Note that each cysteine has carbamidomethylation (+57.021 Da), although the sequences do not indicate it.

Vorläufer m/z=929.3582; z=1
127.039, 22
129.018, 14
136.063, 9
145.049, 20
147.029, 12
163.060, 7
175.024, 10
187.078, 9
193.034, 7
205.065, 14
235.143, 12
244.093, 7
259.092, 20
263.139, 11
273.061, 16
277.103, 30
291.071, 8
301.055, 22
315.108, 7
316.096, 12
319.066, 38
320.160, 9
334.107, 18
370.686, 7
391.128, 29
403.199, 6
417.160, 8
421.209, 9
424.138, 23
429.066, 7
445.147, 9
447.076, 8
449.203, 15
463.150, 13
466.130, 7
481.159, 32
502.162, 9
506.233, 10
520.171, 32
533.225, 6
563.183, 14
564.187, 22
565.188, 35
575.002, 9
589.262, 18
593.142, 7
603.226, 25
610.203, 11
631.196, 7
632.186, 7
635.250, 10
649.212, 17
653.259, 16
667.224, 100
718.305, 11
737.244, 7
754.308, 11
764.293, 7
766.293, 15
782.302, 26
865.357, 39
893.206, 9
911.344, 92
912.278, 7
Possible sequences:
1. YVGEGM[+15.9949]EE (secure, 99%)
Modified residues: oxidation on M6
Calculated monoisotopic mass: 928.3484 Da
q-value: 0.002
Observed mass: 928.351 Da
Fragment assignments: int GM[+15.9949] at 205.065 | a2 at 235.143 | int GEG at 244.093 | y2-H2O at 259.092 | b2 at 263.139 | y2 at 277.103 | int EGM[+15.9949]-H2O at 316.096 | b3 at 320.160 | int EGM[+15.9949] at 334.107 | int GEGM[+15.9949] at 391.128 | y4-CH4SO at 417.160 | a4 at 421.209 | y3 at 424.138 | b4 at 449.203 | y4-H2O at 463.150 | y4 at 481.159 | b6-CH4SO at 589.262 | y6-CH4SO at 603.226 | y5 at 610.203 | b6-H2O at 635.250 | y6-H2O at 649.212 | b6 at 653.259 | y6 at 667.224 | b7-CH4SO at 718.305 | a7 at 754.308 | b7-H2O at 764.293 | y7 at 766.293 | b7 at 782.302 | precursor-CH4SO at 865.357 | precursor-H2O at 911.344

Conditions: The sample analysed here came from Homo sapiens. Sample conditions: strain: A375; material: melanoma cells; extract: MHC class I immunopeptides (mild acid elution); method: Orbitrap Astral, data dependent acquisition. Digestion: none; peptides measured without protease treatment. Dissociation method: HCD.